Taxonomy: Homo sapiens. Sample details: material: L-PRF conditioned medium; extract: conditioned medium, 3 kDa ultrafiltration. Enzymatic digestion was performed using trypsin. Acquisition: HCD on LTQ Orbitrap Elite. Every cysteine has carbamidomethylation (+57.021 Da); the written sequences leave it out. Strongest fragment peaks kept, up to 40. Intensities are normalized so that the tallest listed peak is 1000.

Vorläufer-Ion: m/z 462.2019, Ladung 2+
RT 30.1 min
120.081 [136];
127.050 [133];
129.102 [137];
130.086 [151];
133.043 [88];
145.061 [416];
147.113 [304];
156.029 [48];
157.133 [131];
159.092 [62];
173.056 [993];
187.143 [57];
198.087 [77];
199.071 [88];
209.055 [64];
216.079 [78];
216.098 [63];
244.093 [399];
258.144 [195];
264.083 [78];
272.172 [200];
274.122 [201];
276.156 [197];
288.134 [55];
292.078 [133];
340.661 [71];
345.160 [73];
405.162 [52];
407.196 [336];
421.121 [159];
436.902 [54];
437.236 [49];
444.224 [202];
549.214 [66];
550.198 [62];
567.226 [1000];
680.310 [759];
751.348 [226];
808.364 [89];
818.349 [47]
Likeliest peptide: DGALCMEK (prob. 99%)
Mods: only the fixed ones | Elemental formula: C36H62N10O14S2 | Theoretical neutral mass: 922.3888 Da | Precursor error: +0.4 ppm | Share of listed intensity explained: 81% | Cleavage: one end was not made by the enzyme
Ions assigned: 129.10 (y1-H2O); 130.09 (y1-NH3); 133.04 (immonium C(cam)); 145.06 (a2); 147.11 (y1); 173.06 (b2); 216.10 (a3); 244.09 (b3); 258.14 (y2-H2O); 264.08 (internal CM-CO); 274.12 (internal LC); 276.16 (y2); 292.08 (internal CM); 340.66 (y5^2); 345.16 (internal ALC); 405.16 (internal LCM); 407.20 (y3); 421.12 (internal CME); 549.21 (y4-H2O); 550.20 (y4-NH3); 567.23 (y4); 680.31 (y5); 751.35 (y6); 808.36 (y7)